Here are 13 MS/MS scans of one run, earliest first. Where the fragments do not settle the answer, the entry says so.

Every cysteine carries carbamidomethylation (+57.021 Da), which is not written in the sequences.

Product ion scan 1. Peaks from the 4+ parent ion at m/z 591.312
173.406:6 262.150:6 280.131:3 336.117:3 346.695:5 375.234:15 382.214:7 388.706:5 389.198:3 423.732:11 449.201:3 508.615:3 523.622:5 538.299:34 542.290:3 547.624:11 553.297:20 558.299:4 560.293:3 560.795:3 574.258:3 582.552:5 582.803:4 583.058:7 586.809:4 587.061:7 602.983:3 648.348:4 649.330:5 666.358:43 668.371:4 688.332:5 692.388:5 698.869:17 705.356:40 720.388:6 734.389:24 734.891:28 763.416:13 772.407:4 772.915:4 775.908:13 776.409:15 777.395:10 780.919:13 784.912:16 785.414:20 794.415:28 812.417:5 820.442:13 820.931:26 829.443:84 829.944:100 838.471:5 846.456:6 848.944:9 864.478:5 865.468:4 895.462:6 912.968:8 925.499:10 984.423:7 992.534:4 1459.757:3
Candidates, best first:
#1 KQN[+0.9840]GYIPGVRPGQATQQYLSR, 70%
#2 KQ[+0.9840]NGYIPGVRPGQATQQYLSR, 15%
These differ only in where the modification sits.
Organism: Ferrimicrobium acidiphilum
Identified fragments (top candidate):
y15(2+) isotope	829.944
y15(2+)	829.443
y5	666.358
b6	705.356
y4	538.299
y6	794.415
b14(2+) isotope	734.891
y15-NH3(2+)	820.931
b14(2+)	734.389
y15(3+)	553.297
b15(2+) isotope	785.414
b13(2+)	698.869
b15(2+)	784.912
y6-H2O	776.409
y3	375.234
b15-H2O(2+)	775.908
y14(2+)	780.919
y15-H2O(2+)	820.442
y6-NH3	777.395
b16(2+)	848.944
b17(2+)	912.968
parent-NH3(4+)	587.061
y7	895.462
y2	262.150
y5-NH3	649.330
b6-NH3	688.332
y6-H2O(2+)	388.706
y5-H2O	648.348
y14-NH3(2+) isotope	772.915
parent-H2O(4+)	586.809
y14-NH3(2+)	772.407
internal-N[+0.9840]GYI	449.201
b5-H2O	574.258
y6-NH3(2+)	389.198
internal-N[+0.9840]GY	336.117

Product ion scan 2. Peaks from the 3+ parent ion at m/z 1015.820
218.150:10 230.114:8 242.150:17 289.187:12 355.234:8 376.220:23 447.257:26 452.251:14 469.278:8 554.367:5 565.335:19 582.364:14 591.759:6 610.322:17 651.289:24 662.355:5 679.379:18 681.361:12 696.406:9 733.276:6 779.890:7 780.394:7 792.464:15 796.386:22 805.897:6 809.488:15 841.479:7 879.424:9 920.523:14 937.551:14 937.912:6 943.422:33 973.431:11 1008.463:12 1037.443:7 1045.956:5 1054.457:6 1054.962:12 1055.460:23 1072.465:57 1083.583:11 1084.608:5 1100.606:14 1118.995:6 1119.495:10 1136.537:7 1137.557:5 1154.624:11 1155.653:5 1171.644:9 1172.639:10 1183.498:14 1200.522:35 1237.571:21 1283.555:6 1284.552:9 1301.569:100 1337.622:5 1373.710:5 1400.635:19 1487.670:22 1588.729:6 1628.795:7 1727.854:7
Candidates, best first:
#1 GLALNLNLQYAN[+0.9840]GNTSVTQEM[+15.9949]DAYASAAK, 80%
#2 GLALNLNLQYANGN[+0.9840]TSVTQEM[+15.9949]DAYASAAK, 15%
These differ only in where the modification sits.
Organism: Ferrimicrobium acidiphilum
Identified fragments (top candidate):
y12	1301.569
y10	1072.465
y11	1200.522
y9	943.422
y5	447.257
y12(2+)	651.289
y20(2+) isotope	1055.460
y4	376.220
y14	1487.670
y8	796.386
y12-CH4SO	1237.571
y13	1400.635
b6-NH3	565.335
b7-NH3	679.379
b3	242.150
y6	610.322
b8-NH3	792.464
b8	809.488
y11-NH3	1183.498
b9-NH3	920.523
b9	937.551
b5-NH3	452.251
b6	582.364
b10	1100.606
y20(2+)	1054.962
y3	289.187
y7	681.361
y10-CH4SO	1008.463
y19(2+)	973.431
b11-NH3	1154.624
b10-NH3	1083.583
y21(2+) isotope	1119.495
y2	218.150
b11 isotope	1172.639
b7	696.406
b11	1171.644
y9-CH4SO	879.424
y12-NH3	1284.552
b4	355.234
b5	469.278
internal-TQ	230.114
b17-NH3	1727.854
b16-NH3	1628.795
y12-H2O	1283.555
y15	1588.729
y11-H2O(2+)	591.759
y10-H2O	1054.457
y18(2+)	937.912
y21(2+)	1118.995
a6	554.367
y20-H2O(2+)	1045.956

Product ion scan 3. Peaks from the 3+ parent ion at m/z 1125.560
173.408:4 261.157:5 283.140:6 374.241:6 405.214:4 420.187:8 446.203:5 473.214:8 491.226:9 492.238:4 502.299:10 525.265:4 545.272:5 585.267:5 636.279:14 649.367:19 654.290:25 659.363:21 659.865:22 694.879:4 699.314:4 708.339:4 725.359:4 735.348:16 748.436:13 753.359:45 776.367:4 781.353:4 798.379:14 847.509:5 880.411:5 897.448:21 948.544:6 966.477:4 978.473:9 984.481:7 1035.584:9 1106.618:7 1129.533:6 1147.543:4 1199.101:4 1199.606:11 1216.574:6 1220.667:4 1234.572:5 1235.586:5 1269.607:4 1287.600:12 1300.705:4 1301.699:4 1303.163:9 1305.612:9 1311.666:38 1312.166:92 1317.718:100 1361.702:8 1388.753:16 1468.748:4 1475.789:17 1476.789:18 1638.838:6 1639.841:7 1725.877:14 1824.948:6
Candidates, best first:
#1 SAW[+3.9949]AAYVPGAFPDNVVSYSAPNASTVVFQLNK, 85%
Elemental formula: C155H228N38O47 | Calculated mass: 3373.6619 Da | Organism: Ferrimicrobium acidiphilum
Identified fragments:
y12	1317.718
y25(2+) isotope	1312.166
b7	753.359
y25(2+)	1311.666
b6	654.290
y12(2+) isotope	659.865
y12(2+)	659.363
y5	649.367
y14 isotope	1476.789
y14	1475.789
b7-H2O	735.348
y13	1388.753
b6-H2O	636.279
y16	1725.877
y6	748.436
y4	502.299
b5	491.226
y25-NH3(2+)	1303.163
b10	978.473
y9	1035.584
b5-H2O	473.214
b4	420.187
y15 isotope	1639.841
y10	1106.618
y3	374.241
y17	1824.948
internal-APN	283.140
y8	948.544
y15	1638.838
y2	261.157
y7	847.509
internal-PGAFPD	585.267
y13(2+)	694.879
y11	1220.667
internal-PDNVV	525.265
y22(2+)	1199.101
a7	725.359
internal-AAYV	405.214

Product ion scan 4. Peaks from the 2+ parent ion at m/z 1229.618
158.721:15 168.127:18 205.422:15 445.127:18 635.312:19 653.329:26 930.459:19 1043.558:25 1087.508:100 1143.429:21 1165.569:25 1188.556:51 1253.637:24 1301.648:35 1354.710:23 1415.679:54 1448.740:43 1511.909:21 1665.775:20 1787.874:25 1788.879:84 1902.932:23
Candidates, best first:
#1 LGGVTQNPYLNLTPETW[+15.9949]YFTK, 35%
#2 LGGVTQNPYLNLTP[+15.9949]ETWYFTK, 5%
These differ only in where the modification sits.
Identified fragments (top candidate):
y8	1087.508
y14	1788.879
y11	1415.679
y9	1188.556
y10	1301.648
b7-NH3	653.329
b10	1043.558
b12-NH3	1253.637
b13-NH3	1354.710
y15	1902.932
b9	930.459

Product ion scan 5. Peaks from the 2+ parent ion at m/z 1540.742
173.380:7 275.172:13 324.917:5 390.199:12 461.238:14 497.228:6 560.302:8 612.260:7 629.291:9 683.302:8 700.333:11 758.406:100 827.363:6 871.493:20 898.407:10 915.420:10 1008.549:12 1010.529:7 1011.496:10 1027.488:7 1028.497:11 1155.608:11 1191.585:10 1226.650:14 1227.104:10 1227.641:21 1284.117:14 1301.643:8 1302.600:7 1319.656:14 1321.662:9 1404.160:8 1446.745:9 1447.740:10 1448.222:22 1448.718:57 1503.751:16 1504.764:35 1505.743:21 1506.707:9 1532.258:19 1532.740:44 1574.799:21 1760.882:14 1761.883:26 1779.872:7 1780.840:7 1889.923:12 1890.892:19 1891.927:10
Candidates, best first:
#1 ANGSIAN[+0.9840]ASGALYEWAGGYAFHLPTVADAGK, 55%
#2 AN[+0.9840]GSIANASGALYEWAGGYAFHLPTVADAGK, 35%
These differ only in where the modification sits.
Organism: Ferrimicrobium acidiphilum
Identified fragments (top candidate):
y8	758.406
y29(2+) isotope	1448.718
y17 isotope	1761.883
y29(2+)	1448.222
y16	1574.799
y9	871.493
y15	1503.751
y26(2+)	1319.656
y5	461.238
y12	1226.650
y25(2+)	1284.117
y17	1760.882
y3	275.172
y4	390.199
y18	1889.923
y10	1008.549
b8	700.333
y11	1155.608
b12	1028.497
y14 isotope	1447.740
b13	1191.585
b11	915.420
b11-NH3	898.407
b15	1506.707
y14	1446.745
b7	629.291
b26-H2O(2+)	1301.643
y6	560.302
b8-NH3	683.302
b14-H2O	1302.600
b7-NH3	612.260
b10-NH3	827.363
b6-NH3	497.228

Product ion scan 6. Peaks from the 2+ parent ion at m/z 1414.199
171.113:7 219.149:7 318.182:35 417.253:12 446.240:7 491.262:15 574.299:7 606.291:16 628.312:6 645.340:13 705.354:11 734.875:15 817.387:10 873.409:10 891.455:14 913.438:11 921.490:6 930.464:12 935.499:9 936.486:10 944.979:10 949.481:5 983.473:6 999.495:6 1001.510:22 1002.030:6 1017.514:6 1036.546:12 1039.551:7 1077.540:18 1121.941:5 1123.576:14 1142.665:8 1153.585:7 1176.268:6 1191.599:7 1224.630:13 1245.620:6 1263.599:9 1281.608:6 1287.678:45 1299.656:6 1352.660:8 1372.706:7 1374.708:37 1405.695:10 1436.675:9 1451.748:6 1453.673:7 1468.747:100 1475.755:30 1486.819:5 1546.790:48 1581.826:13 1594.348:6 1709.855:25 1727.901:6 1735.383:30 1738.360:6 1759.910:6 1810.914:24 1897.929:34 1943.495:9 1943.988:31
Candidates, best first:
#1 FLNAQAGDLSTYATSPIWSVVDGPW[+3.9949]K, 85%
Elemental formula: C130H191N31O40 | Calculated mass: 2826.3865 Da | Organism: Ferrimicrobium acidiphilum
Identified fragments:
y14	1546.790
y11	1287.678
y12	1374.708
y17	1897.929
y13	1475.755
y15	1709.855
y16	1810.914
y9	1077.540
y5	606.291
y4	491.262
y8	891.455
b6	645.340
b9	930.464
y6	705.354
b9-NH3	913.438
parent-NH3(2+)	1405.695
b8	817.387
b14-NH3	1436.675
b12-H2O	1263.599
b13	1352.660
b4	446.240
y22(2+)	1191.599
b14	1453.673
b5	574.299
b10-H2O	999.495
b12	1281.608
b10	1017.514
b6-NH3	628.312
y17(2+)	949.481

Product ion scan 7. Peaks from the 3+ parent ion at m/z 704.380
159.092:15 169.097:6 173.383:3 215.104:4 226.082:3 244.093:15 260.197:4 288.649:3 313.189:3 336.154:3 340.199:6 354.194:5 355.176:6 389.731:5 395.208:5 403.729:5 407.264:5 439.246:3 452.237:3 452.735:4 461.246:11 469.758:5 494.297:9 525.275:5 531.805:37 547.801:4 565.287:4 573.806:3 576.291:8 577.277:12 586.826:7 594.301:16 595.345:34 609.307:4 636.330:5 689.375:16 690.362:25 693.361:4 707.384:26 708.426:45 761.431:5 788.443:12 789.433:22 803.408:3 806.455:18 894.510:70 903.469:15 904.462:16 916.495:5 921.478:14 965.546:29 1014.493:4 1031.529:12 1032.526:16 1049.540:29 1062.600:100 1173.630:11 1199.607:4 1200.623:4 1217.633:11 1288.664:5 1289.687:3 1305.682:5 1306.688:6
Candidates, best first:
#1 QALQH[+15.9949]LVDQPAWITSFLK, 70%
Identified fragments:
y9	1062.600
y7	894.510
y6	708.426
y9(2+)	531.805
y5	595.345
b9	1049.540
y8	965.546
b6	707.384
b6-NH3	690.362
b7-NH3	789.433
b7	806.455
b9-NH3	1032.526
b5	594.301
b6-H2O	689.375
b8-NH3	904.462
Imm-W	159.092
internal-DQ	244.093
b8-H2O	903.469
b8	921.478
b9-H2O	1031.529
b7-H2O	788.443
b5-NH3	577.277
y10-NH3	1173.630
b11	1217.633
b8(2+)	461.246
y4	494.297
b5-H2O	576.291
y10-H2O(2+)	586.826
internal-PA	169.097
y11 isotope	1306.688
internal-PAW	355.176
b9(2+)	525.275
y11	1305.682
y11-NH3	1288.664
b6(2+)	354.194
b7(2+)	403.729
y3	407.264
b10-NH3(2+)	565.287
internal-VD	215.104
y2	260.197
b11-H2O	1199.607
b12-H2O(2+)	693.361
b8-NH3(2+)	452.735
y7-NH3(2+)	439.246
internal-TSF	336.154
b8-H2O(2+)	452.237
b10(2+)	573.806
b3	313.189
b5-H2O(2+)	288.649

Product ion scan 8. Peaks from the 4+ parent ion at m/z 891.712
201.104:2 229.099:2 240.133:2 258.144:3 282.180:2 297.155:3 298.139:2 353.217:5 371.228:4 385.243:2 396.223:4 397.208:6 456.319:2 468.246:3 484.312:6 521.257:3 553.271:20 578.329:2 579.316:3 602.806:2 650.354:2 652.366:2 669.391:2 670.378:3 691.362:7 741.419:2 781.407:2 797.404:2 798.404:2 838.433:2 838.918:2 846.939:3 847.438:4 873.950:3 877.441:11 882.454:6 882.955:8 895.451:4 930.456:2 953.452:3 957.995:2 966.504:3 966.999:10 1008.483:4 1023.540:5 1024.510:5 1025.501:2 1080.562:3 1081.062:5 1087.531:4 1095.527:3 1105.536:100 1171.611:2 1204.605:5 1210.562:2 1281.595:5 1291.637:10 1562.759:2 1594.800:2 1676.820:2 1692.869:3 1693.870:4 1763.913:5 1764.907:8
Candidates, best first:
#1 AVSLLN[+0.9840]AAAGN[+0.9840]GIAHTMVAPALNLSVPMWGLSGTEK, 75%
#2 AVSLLN[+0.9840]AAAGNGIAHTMVAPALN[+0.9840]LSVPMWGLSGTEK, 10%
#3 AVSLLNAAAGN[+0.9840]GIAHTMVAPALN[+0.9840]LSVPMWGLSGTEK, 10%
These differ only in where the modification sits.
Organism: Ferrimicrobium acidiphilum
Identified fragments (top candidate):
y10	1105.536
y10(2+)	553.271
y8	877.441
y12	1291.637
b21(2+)	966.999
b19(2+)	882.955
b19	1764.907
y7	691.362
b5	484.312
b22(2+)	1023.540
b23(2+) isotope	1081.062
y11	1204.605
b4-H2O	353.217
b18	1693.870
internal-PALN	396.223
y10-H2O	1087.531
b18(2+)	847.438
b4	371.228
y9	1008.483
b23(2+)	1080.562
b7	670.378
y5	521.257
b19-H2O(2+)	873.950
b3	258.144
b3-H2O	240.133
b25-H2O(2+)	1171.611
internal-PM-CO	201.104
internal-PAL	282.180
b17	1594.800
b18-H2O(2+)	838.433
b21-H2O(2+)	957.995
a5	456.319
y11(2+)	602.806
internal-PM	229.099
b8	741.419
b18-NH3(2+)	838.918
b7-H2O	652.366
b18-NH3	1676.820

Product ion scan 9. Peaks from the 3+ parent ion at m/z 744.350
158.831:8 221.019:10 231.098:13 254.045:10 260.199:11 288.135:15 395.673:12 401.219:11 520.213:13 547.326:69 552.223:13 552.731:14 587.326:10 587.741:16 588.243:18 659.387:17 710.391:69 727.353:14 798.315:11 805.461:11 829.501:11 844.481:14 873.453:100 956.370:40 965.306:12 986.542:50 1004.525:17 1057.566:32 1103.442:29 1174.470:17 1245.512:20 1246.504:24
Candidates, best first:
#1 SDVAM[+15.9949]YDSAFAALYYPW[+3.9949]IK, 85%
Elemental formula: C105H147N21O31S | Calculated mass: 2230.0293 Da | Organism: Ferrimicrobium acidiphilum
Identified fragments:
y6	873.453
y5	710.391
y4	547.326
y7	986.542
b9	956.370
y8	1057.566
b10	1103.442
b12	1245.512
b11	1174.470
internal-PW[+3.9949]	288.135
b5	520.213
internal-PW[+3.9949]I	401.219
y2	260.199

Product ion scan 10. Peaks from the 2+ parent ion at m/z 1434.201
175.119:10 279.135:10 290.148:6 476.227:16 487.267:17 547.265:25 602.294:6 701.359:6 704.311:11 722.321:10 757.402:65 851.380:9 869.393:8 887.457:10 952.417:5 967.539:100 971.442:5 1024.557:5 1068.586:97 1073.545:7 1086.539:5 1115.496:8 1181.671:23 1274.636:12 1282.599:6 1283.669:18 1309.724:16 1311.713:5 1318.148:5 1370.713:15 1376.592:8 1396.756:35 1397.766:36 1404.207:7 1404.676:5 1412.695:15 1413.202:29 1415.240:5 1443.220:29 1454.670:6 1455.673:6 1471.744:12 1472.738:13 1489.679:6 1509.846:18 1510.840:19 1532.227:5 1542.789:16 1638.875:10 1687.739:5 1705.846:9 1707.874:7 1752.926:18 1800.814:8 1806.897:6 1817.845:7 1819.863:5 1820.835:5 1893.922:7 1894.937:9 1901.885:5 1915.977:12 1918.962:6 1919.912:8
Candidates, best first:
#1 SYSPTWFT[-18.0106]YNELSQITPLPIAWDR, 75%
#2 S[-18.0106]YSPTWFTYNELSQITPLPIAWDR, 10%
#3 SYS[-18.0106]PTWFTYNELSQITPLPIAWDR, 5%
These differ only in where the modification sits.
Organism: Ferrimicrobium acidiphilum
Identified fragments (top candidate):
y8	967.539
y9	1068.586
y6	757.402
y12 isotope	1397.766
y12	1396.756
y4	547.265
y10	1181.671
y13 isotope	1510.840
y13	1509.846
y15	1752.926
y11	1309.724
y3	476.227
y16	1915.977
b6-H2O	704.311
b6	722.321
y1	175.119
y14	1638.875
b7-H2O	851.380
b7	869.393
b9	1115.496
y18(2+)	1073.545
y2	290.148
b8	952.417

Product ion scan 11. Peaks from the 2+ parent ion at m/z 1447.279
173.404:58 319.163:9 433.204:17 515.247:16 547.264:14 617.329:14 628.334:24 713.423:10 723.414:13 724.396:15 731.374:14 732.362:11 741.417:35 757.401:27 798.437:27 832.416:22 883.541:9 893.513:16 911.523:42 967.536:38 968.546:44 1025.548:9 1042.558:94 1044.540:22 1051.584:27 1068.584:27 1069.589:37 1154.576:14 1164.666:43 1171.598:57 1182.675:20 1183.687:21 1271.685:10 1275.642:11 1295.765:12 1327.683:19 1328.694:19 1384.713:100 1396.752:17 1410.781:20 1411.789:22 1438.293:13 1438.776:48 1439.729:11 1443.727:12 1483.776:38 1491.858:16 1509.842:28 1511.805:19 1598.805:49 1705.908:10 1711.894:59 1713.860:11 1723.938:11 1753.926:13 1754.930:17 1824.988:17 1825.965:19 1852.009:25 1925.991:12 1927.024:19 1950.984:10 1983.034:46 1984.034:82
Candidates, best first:
#1 LGQ[+0.9840]SQLLGLGTILDVGGVQ[+0.9840]PLTNALNDGK, 50%
#2 LGQSQ[+0.9840]LLGLGTILDVGGVQ[+0.9840]PLTNALNDGK, 45%
These differ only in where the modification sits.
Organism: Ferrimicrobium acidiphilum
Identified fragments (top candidate):
y14	1384.713
y10	1042.558
y20 isotope	1984.034
y17	1711.894
y11	1171.598
y16	1598.805
parent-NH3(2+)	1438.776
y20	1983.034
b10	968.546
b12-H2O	1164.666
b9	911.523
y15	1483.776
b11	1069.589
b7	741.417
b15	1509.842
b11-H2O	1051.584
b8	798.437
b19	1852.009
b6	628.334
b14 isotope	1411.789
y8	832.416
b12 isotope	1183.687
b14	1410.781
b12	1182.675
y13 isotope	1328.694
y13	1327.683
y18	1824.988
y4	433.204
b9-H2O	893.513
b5	515.247
b15-H2O	1491.858
b7-NH3	724.396
y11-NH3	1154.576
y6	617.329
y7	731.374
parent-H2O(2+)	1438.293
b7-H2O	723.414
b13	1295.765
a7	713.423
y3	319.163

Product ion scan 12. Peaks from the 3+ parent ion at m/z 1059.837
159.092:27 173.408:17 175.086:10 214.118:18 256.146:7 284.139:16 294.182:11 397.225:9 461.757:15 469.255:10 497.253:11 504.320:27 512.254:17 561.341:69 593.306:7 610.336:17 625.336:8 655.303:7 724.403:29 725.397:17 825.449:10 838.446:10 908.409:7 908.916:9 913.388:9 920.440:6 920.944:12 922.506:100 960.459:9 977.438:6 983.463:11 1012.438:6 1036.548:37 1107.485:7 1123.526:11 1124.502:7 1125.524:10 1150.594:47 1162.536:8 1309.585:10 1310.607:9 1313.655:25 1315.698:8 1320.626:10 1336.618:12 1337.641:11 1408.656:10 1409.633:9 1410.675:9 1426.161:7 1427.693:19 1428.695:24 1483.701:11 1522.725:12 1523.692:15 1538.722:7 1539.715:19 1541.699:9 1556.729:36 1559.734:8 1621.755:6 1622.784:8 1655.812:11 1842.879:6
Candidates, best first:
#1 VNPWIDLGFDYW[+15.9949]VENYNNPTYGPLFK, 75%
Identified fragments:
y8	922.506
y5	561.341
y10	1150.594
y9	1036.548
y13	1556.729
y6	724.403
y4	504.320
Imm-W	159.092
y11	1313.655
y12 isotope	1428.695
y12	1427.693
y25(2+)	1539.715
b2	214.118
b5	610.336
internal-PWID	512.254
internal-PW	284.139
y8(2+)	461.757
y15-NH3(2+)	920.944
b4	497.253
y2	294.182
y14	1655.812
y7	825.449
a4	469.255
b7	838.446
b11	1320.626
y12-NH3	1410.675
internal-PWI	397.225
internal-PWIDL	625.336
internal-PW-CO	256.146
y13-H2O	1538.722
b5-NH3	593.306
b13	1621.755
y15-H2O(2+)	920.440

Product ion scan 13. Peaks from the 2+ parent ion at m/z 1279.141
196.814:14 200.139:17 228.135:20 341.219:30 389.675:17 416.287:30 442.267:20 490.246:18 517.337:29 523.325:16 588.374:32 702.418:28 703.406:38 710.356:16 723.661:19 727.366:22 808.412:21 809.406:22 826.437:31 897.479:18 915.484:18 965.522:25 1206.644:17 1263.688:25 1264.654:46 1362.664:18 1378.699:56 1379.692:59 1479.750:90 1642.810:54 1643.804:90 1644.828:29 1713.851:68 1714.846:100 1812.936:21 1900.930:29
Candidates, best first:
#1 NLLTSESVAYTNGQNYVN[+0.9840]ATGLVK, 70%
#2 NLLTSESVAYTN[+0.9840]GQNYVNATGLVK, 15%
#3 NLLTSESVAYTNGQ[+0.9840]NYVNATGLVK, 5%
#4 NLLTSESVAYTNGQN[+0.9840]YVNATGLVK, 5%
These differ only in where the modification sits.
Organism: Ferrimicrobium acidiphilum
Identified fragments (top candidate):
y16 isotope	1714.846
y14	1479.750
y15 isotope	1643.804
y16	1713.851
y13 isotope	1379.692
y13	1378.699
y15	1642.810
y12	1264.654
y7	703.406
y6	588.374
b8-H2O	826.437
b3	341.219
y4	416.287
y5	517.337
y9	965.522
b7-H2O	727.366
y17	1812.936
b2	228.135
b4	442.267
b9-H2O	897.479
b9	915.484
a2	200.139

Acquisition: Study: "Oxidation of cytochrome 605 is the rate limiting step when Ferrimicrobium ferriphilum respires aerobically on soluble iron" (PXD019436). Sample source (organism): Ferrimicrobium acidiphilum DSM 19497. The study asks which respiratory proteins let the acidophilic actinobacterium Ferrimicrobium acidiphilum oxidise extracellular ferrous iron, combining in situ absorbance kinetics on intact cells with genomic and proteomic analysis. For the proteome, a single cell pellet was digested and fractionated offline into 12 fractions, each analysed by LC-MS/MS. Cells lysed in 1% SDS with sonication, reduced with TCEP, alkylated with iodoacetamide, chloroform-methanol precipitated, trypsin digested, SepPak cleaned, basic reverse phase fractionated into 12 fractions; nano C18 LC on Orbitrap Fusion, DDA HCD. Recorded for this sample: strain: DSM 19497; material: cells. Proteolysis was carried out with trypsin. The instrument was Orbitrap Fusion, and the fragmentation method was HCD.